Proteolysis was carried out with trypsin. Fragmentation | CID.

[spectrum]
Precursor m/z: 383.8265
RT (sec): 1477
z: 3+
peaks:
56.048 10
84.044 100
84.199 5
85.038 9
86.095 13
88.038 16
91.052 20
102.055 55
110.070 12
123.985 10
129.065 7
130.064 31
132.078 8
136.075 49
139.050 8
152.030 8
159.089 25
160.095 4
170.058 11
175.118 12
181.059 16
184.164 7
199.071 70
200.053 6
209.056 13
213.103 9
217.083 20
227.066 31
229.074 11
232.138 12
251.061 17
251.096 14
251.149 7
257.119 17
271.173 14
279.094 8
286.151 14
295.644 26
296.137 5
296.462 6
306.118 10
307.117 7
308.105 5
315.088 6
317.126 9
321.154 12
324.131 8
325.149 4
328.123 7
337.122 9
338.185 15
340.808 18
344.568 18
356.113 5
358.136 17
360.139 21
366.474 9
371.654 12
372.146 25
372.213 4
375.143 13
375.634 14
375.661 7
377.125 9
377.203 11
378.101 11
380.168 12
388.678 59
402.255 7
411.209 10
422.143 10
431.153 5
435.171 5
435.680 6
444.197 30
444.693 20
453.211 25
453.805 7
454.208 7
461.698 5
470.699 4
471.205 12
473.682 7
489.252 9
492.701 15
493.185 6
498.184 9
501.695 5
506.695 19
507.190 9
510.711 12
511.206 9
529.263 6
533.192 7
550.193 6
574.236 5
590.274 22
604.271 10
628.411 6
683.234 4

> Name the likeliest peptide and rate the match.
EDEWHDYR, 99%

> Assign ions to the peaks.
175.12 (y1) | 338.19 (y2) | 453.21 (y3) | 590.27 (y4) | 295.64 (y4^2) | 388.68 (y5^2) | 510.71 (y7^2) | 321.15 (y2-17) | 380.17 (y5-17^2) | 444.20 (y6-18^2) | 444.69 (y6-17^2) | 227.07 (b2-18) | 356.11 (b3-18) | 102.06 (a1) | 217.08 (a2) | 84.04 (Imm-E-18) | 110.07 (Imm-H) | 136.08 (Imm-Y) | 159.09 (Imm-W)